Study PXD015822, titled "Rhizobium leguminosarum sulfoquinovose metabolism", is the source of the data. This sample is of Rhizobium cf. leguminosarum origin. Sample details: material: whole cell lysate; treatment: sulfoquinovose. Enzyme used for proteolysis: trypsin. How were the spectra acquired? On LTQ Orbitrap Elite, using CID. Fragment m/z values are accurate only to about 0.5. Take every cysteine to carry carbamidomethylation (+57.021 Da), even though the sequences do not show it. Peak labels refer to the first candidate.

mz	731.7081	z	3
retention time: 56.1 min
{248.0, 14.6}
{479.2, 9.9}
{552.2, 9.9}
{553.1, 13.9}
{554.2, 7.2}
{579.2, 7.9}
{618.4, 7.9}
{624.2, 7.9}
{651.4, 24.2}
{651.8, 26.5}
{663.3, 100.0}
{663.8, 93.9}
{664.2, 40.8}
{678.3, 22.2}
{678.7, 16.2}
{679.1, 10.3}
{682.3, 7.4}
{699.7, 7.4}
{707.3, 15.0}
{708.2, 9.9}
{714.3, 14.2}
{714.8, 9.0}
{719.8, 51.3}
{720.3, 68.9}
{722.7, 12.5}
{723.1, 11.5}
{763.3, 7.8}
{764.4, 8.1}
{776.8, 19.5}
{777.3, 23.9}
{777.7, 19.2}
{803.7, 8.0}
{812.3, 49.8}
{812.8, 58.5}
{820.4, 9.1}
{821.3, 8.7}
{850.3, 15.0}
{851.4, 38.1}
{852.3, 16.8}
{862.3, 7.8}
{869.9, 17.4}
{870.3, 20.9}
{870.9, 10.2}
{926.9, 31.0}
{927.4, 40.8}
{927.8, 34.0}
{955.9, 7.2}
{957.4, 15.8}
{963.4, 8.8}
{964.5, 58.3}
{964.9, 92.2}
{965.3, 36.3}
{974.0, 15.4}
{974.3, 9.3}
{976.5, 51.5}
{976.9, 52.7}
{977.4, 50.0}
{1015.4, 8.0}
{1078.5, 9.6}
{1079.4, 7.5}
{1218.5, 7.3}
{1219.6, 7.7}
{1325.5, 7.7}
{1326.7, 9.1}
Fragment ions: 248.0: y2, 707.3: y7, 820.4: y8, 957.4: y9, 479.2: y9(2+), 579.2: y11(2+), 1325.5: y13, 663.3: y13(2+), 720.3: y14(2+), 777.3: y15(2+), 812.8: y16(2+), 870.3: y17(2+), 927.4: y18(2+), 976.9: y19(2+), 651.4: y19(3+), 552.2: b5-H2O, 624.2: b6-NH3, 850.3: b8-H2O, 1218.5: b12-H2O, 1219.6: b12-NH3, 678.3: b13-H2O(2+), 964.5: b19-H2O(2+)
Best hit: QIVNDANIPATVHLAESGDTK (confidence 99%)
Error: -2.2 ppm
Explained intensity: 39%
Cleavages seen: 12 of 20
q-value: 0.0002